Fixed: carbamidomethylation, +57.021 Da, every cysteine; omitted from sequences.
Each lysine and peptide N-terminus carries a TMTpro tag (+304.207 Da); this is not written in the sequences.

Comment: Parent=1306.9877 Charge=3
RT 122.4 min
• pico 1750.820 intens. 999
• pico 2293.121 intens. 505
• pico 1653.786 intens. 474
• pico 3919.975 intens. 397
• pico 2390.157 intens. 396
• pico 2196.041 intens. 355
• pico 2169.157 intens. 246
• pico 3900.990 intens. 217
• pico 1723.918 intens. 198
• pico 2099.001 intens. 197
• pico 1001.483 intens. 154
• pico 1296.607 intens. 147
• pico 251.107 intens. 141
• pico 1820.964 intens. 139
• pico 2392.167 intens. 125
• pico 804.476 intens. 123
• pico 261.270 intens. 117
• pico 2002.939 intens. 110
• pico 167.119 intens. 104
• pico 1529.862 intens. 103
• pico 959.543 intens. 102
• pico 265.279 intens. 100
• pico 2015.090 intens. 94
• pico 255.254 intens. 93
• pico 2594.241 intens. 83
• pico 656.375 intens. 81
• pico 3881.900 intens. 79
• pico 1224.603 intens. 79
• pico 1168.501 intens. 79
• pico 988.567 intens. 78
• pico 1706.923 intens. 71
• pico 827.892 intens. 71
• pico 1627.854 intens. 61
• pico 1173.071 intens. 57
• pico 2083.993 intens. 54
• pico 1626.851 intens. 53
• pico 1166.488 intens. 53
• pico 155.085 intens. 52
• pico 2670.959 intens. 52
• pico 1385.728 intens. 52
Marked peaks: 804.48 [b5]; 988.57 [b7]; 1001.48 [y21++]; 1166.49 [y12]; 1626.85 [b15]; 1627.85 [b15 iso1]; 1653.79 [y17]; 1723.92 [b16]; 1750.82 [y18]; 1820.96 [b17]; 2015.09 [b19]; 2099.00 [y22]; 2169.16 [b21]; 2196.04 [y23]; 2293.12 [y24]; 2390.16 [y25]
Match: ELSGLPSGPSVGSGPPPPPPGPPPPPVPTSSGSDDSASR
P(correct): 90%
Lower-ranked matches: n/a
Elemental formula: C165[13C]7H269N43[15N]2O59
Calculated monoisotopic mass: 3917.9608 Da
Intensity explained: 62%
Cleavages seen: 11 of 38
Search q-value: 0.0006
Taxon: Cricetulus griseus
Precursor neutral mass: 3917.941 Da
Stretches of unproven order: E1-L5, P6-S7, G8-G14, P20-G21, P23-V27, P28-R39

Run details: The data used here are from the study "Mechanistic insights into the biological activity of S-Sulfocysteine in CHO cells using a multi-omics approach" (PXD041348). Sample from Cricetulus griseus. Experimental condition: run type: fraction series; strain: CHO-K1 GS; material: cells; extract: tryptic peptides, high pH reversed-phase fraction; fraction: fraction 2. The peptides result from digestion with trypsin. Instrument = timsTOF Pro.